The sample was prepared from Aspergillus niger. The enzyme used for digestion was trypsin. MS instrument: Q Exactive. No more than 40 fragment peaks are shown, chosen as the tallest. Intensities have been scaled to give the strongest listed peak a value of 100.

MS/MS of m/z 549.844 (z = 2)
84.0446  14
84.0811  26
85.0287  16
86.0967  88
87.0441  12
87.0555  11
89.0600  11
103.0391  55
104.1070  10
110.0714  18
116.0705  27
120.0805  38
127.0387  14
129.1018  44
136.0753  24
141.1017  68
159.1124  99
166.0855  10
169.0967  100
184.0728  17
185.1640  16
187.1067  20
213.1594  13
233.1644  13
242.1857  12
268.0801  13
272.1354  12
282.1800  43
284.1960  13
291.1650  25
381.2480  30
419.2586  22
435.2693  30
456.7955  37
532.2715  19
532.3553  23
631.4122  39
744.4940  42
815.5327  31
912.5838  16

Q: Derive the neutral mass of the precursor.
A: By the relation M = (m/z − 1.00728) × 2, M is 1097.673 Da.

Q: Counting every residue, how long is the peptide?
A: The peptide is 11 residues long.

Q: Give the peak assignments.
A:
84.08,imm. K-NH3
86.10,imm. L/I
129.10,y1-H2O
159.11,a2
169.10,b2-H2O
185.16,int IV-CO
187.11,b2
213.16,int IV
242.19,int IK
282.18,int PAI
284.20,int AIV
291.17,y3
381.25,int VPAI
419.26,y4
456.80,y9²⁺
631.41,y6
744.49,y7
815.53,y8
912.58,y9

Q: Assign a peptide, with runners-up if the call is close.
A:
* SVPAIVIKGSK, 99%

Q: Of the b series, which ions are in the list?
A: b2.

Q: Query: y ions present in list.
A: y3, y4, y6, y7, y8 and y9.

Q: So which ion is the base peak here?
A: Identity of m/z 169.0967: b2-H2O - the first 2 residues (SV), charge 1+ after loss of water.

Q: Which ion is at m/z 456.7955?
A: It is y9²⁺ at m/z 456.7955: the last 9 residues (PAIVIKGSK), charge 2+.